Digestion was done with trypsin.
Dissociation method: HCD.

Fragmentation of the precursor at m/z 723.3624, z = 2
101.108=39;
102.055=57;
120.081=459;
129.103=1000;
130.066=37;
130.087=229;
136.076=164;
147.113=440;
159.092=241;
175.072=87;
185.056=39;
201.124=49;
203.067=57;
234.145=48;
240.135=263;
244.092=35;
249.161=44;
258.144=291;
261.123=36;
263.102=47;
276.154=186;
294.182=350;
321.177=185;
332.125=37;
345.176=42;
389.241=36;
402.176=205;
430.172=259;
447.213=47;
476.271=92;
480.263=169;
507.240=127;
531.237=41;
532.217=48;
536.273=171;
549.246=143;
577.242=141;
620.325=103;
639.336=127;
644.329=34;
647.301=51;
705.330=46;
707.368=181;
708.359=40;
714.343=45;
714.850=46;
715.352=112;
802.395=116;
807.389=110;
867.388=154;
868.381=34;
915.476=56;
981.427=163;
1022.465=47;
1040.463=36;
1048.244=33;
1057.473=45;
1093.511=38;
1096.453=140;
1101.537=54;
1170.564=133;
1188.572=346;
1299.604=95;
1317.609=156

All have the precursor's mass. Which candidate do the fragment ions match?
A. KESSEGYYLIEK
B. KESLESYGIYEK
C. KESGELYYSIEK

Option C.

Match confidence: 99%
Assigned peaks: 101.108 a1, 102.055 Imm-E, 129.103 y1-H2O, 130.087 y1-NH3, 136.076 Imm-Y, 147.113 y1, 240.135 b2-H2O, 258.144 b2, 276.154 y2, 345.176 b3, 389.241 y3, 476.271 y4, 531.237 b5, 639.336 y5, 644.329 b6, 714.343 parent-H2O²⁺, 714.850 parent-NH3²⁺, 802.395 y6, 807.389 b7, 915.476 y7, 1040.463 b9-NH3, 1057.473 b9, 1101.537 y9, 1170.564 b10, 1188.572 y10, 1299.604 b11, 1317.609 y11